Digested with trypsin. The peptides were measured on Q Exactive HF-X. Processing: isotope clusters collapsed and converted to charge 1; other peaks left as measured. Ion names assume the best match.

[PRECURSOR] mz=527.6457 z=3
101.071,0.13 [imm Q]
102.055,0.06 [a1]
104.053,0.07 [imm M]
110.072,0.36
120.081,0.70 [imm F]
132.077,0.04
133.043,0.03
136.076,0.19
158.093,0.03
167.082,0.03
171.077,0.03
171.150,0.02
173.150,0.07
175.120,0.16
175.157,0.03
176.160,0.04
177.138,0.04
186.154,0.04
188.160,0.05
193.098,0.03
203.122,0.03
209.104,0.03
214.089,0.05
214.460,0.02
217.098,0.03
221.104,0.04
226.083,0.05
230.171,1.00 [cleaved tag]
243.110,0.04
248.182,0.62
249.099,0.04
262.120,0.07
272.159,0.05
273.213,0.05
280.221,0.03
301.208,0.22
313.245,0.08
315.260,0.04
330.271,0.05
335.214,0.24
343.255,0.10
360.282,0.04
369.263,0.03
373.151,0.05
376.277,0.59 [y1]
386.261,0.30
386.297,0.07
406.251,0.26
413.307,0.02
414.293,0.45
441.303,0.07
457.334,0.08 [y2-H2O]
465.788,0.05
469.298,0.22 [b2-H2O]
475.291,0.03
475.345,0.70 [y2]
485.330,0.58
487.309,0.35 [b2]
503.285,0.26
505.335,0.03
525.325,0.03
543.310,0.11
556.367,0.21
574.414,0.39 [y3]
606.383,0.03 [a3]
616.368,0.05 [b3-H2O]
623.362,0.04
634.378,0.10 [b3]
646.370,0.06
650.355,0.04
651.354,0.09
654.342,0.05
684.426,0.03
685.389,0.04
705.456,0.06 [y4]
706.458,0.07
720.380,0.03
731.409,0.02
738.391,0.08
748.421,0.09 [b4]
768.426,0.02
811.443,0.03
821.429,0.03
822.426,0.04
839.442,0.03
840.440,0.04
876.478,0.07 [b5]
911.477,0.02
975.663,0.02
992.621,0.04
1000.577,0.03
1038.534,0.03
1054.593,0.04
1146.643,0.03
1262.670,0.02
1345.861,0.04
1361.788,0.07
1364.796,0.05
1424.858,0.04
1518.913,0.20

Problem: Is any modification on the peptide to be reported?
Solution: Yes, it is modified: a TMT 6/10/11-plex tag on K2 and a TMT 6/10/11-plex tag on K9.

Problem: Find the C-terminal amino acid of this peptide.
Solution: K = lysine.

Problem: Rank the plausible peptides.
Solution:
1. EK[TMT6plex]FNQMVVK[TMT6plex], probability 99%

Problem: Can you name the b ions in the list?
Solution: b2, b3, b4 and b5.

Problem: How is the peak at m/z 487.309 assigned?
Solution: Ion: b2. m/z: 487.309. Corresponds to the first 2 residues (EK), charge 1+.